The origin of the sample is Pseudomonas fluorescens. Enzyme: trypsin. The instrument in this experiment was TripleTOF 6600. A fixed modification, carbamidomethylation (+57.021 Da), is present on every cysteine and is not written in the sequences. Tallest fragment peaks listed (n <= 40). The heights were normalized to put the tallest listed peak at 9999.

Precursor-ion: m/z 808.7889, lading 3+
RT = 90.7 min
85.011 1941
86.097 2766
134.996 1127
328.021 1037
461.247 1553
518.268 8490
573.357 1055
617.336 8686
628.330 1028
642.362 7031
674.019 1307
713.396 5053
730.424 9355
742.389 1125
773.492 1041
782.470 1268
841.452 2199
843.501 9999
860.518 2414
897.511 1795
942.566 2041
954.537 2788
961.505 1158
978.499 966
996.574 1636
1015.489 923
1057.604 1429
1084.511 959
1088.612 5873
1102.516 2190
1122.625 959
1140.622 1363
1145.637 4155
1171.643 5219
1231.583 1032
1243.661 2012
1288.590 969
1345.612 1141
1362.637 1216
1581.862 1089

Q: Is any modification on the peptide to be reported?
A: No modification to report.

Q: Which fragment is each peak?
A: 461.247: y4 | 518.268: y5 | 617.336: y6 | 730.424: y7 | 843.501: y8 | 942.566: y9 | 1057.604: y10 | 1171.643: y11 | 782.470: b8 | 897.511: b9 | 996.574: b10 | 1140.622: b12 | 1581.862: b16 | 713.396: y7-NH3 | 1122.625: b12-H2O | 86.097: Imm-L/I

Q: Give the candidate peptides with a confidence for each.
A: IALKDAGIDVGSINDVILVGGQTR
Probability: 99%

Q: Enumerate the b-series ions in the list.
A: b8, b9, b10, b12 and b16.

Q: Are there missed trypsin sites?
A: n = 1; after K4.

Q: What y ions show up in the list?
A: y4, y5, y6, y7, y8, y9, y10 and y11.